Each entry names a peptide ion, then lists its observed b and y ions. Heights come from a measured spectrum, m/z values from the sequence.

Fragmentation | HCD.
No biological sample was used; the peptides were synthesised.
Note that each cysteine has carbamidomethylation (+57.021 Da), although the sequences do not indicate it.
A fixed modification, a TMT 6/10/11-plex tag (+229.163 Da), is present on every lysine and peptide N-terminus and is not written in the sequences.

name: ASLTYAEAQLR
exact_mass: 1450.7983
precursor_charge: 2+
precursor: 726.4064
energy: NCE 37
mz: [175.119,288.203,301.207,388.239,416.262,487.299,501.323,602.371,616.341,687.378,765.434,836.472,850.442,951.489,965.514,1036.551,1064.573,1151.605,1164.610]
intensity: [1.00,0.12,0.59,0.55,0.09,0.80,0.35,0.74,0.16,0.23,0.73,0.65,0.26,0.44,0.67,0.44,0.25,0.65,0.24]
ion: ["y1","y2","b1","b2","y3","y4","b3","b4","y5","y6","b5","b6","y7","y8","b7","b8","y9","y10","b9"]

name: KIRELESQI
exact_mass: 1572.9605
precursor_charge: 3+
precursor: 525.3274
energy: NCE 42
mz: [132.102,260.160,294.218,350.760,428.810,493.332,549.874,587.428,614.395,657.911,721.940]
intensity: [0.44,0.03,0.09,0.07,0.08,0.30,0.23,0.06,1.00,0.61,0.24]
ion: ["y1","y2","b1²⁺","b2²⁺","b3²⁺","b4²⁺","b5²⁺","b1","b6²⁺","b7²⁺","b8²⁺"]

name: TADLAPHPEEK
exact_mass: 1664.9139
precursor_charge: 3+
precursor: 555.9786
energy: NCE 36
mz: [331.218,366.210,376.276,402.255,434.740,468.261,483.266,505.318,517.282,518.785,575.327,581.309,630.366,634.361,701.403,731.414,798.456,868.473,935.515,965.525]
intensity: [0.02,0.21,0.11,0.02,0.04,0.08,0.06,0.21,0.38,0.02,0.03,0.02,0.38,0.20,0.97,1.00,0.06,0.04,0.07,0.04]
ion: ["b1","y4²⁺","y1","b2","y5²⁺","b7²⁺","y6²⁺","y2","b3","y7²⁺","y8²⁺","b9²⁺","b4","y3","b5","y4","b6","y5","b7","y6"]

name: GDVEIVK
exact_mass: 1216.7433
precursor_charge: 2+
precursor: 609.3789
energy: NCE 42
mz: [287.192,376.276,402.219,475.344,501.287,588.428,630.330,717.471,743.414,816.539,842.482]
intensity: [0.08,0.68,0.85,0.36,0.22,0.16,1.00,0.08,0.40,0.08,0.17]
ion: ["b1","y1","b2","y2","b3","y3","b4","y4","b5","y5","b6"]

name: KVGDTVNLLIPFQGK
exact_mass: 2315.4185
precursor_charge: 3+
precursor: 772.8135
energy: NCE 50
mz: [294.218,343.752,372.263,376.276,429.776,433.297,480.300,529.834,561.356,572.868,586.856,587.428,643.398,686.497,708.424,743.518,805.477,858.545,959.593,1058.661,1144.729,1172.704]
intensity: [0.06,0.03,0.03,0.09,1.00,0.28,0.42,0.20,0.14,0.11,0.43,0.11,0.02,0.03,0.10,0.01,0.15,0.25,0.09,0.04,0.02,0.13]
ion: ["b1²⁺","b2²⁺","b3²⁺","y1","b4²⁺","y2","b5²⁺","b6²⁺","y3","y8²⁺","b7²⁺","b1","b8²⁺","b2","y4","b3","y5","b4","b5","b6","y8","b7"]

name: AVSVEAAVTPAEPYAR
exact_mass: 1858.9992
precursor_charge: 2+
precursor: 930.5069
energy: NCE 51
mz: [175.119,246.156,301.207,400.276,409.219,487.308,506.272,586.376,715.419,786.456,803.405,857.493]
intensity: [0.43,0.08,1.00,0.48,0.03,0.55,0.26,0.21,0.46,0.21,0.02,0.08]
ion: ["y1","y2","b1","b2","y3","b3","y4","b4","b5","b6","y7","b7"]

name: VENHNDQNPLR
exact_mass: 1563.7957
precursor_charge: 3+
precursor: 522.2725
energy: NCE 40
mz: [175.119,193.132,288.203,329.239,355.195,385.256,412.217,458.281,469.730,497.247,499.299,533.759,572.324,590.781,627.357,709.383,742.384,856.427,938.453,993.486]
intensity: [0.39,0.01,0.03,0.16,0.26,0.39,0.21,0.45,0.34,0.03,0.21,0.08,1.00,0.10,0.41,0.08,0.28,0.29,0.02,0.01]
ion: ["y1","y3²⁺","y2","b1","b4²⁺","y3","b5²⁺","b2","b6²⁺","y8²⁺","y4","b7²⁺","b3","b8²⁺","y5","b4","y6","y7","b6","y8"]

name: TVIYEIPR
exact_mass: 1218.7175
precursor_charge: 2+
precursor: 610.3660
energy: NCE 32
mz: [175.119,272.172,331.218,385.256,430.286,514.298,543.370,677.362,706.434,790.446,835.476,889.514,948.560,1045.613]
intensity: [0.17,0.24,0.22,0.52,0.21,0.04,0.30,0.12,0.21,0.20,1.00,0.26,0.41,0.05]
ion: ["y1","y2","b1","y3","b2","y4","b3","y5","b4","y6","b5","y7","b6","b7"]

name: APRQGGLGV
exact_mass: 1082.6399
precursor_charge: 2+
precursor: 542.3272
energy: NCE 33
mz: [118.086,175.108,288.192,301.207,341.714,345.213,370.224,392.227,398.735,402.235,455.277,483.788,530.293,554.361,783.447,796.463]
intensity: [0.11,0.57,0.12,1.00,0.17,0.05,0.08,0.03,0.15,0.04,0.40,0.52,0.07,0.13,0.70,0.04]
ion: ["y1","y2","y3","b1","b4²⁺","y4","b5²⁺","y8²⁺","b6²⁺","y5","b7²⁺","b8²⁺","y6","b3","y8","b6"]

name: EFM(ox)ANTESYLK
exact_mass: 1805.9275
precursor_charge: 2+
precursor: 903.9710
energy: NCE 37
mz: [359.213,376.276,489.360,506.281,652.423,653.317,724.354,739.455,838.397,868.498,939.444,969.545,1068.487,1083.588,1154.625,1318.582,1431.666,1448.729]
intensity: [1.00,0.99,0.46,0.55,0.33,0.10,0.05,0.48,0.07,0.28,0.03,0.20,0.05,0.22,0.24,0.02,0.03,0.02]
ion: ["b1","y1","y2","b2","y3","b3","b4","y4","b5","y5","b6","y6","b7","y7","y8","b9","b10","y10"]

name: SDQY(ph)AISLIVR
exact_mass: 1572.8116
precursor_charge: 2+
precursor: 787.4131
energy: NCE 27
mz: [175.119,274.187,317.202,387.271,432.229,500.355,560.288,587.388,700.472,771.509,803.317,874.355,987.439,1014.538,1074.471,1142.597,1187.555,1257.624,1300.639,1399.707]
intensity: [0.69,0.25,0.23,0.25,1.00,0.17,0.07,0.19,0.05,0.09,0.08,0.09,0.19,0.04,0.07,0.21,0.10,0.08,0.16,0.24]
ion: ["y1","y2","b1","y3","b2","y4","b3","y5","y6","y7","b4","b5","b6","y8","b7","y9","b8","y10","b9","b10"]

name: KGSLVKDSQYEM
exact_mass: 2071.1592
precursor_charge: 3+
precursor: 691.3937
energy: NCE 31
mz: [150.058,279.101,294.218,322.728,366.244,422.786,442.164,472.321,587.428,650.950,657.255,708.463,751.979,816.008,897.540,962.061,1129.540]
intensity: [0.39,0.11,0.22,0.11,0.33,0.50,0.17,1.00,0.11,0.39,0.06,0.72,0.22,0.61,0.28,0.17,0.06]
ion: ["y1","y2","b1²⁺","b2²⁺","b3²⁺","b4²⁺","y3","b5²⁺","b1","b6²⁺","y5","b7²⁺","b8²⁺","b9²⁺","b10²⁺","b11²⁺","y7"]

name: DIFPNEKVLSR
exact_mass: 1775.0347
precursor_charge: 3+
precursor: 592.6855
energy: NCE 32
mz: [175.119,262.151,345.197,375.235,416.284,458.281,474.303,480.806,586.353,605.350,651.877,659.888,701.411,702.402,716.430,757.953,801.469,816.445,945.488,1171.700]
intensity: [0.53,0.08,0.45,0.09,0.32,0.43,0.05,0.10,0.92,1.00,0.76,0.59,0.70,0.09,0.91,0.66,0.98,0.12,0.22,0.23]
ion: ["y1","y2","b1","y3","y5²⁺","b2","y4","y6²⁺","y8²⁺","b3","b7²⁺","y9²⁺","b8²⁺","b4","y10²⁺","b9²⁺","b10²⁺","b5","b6","y8"]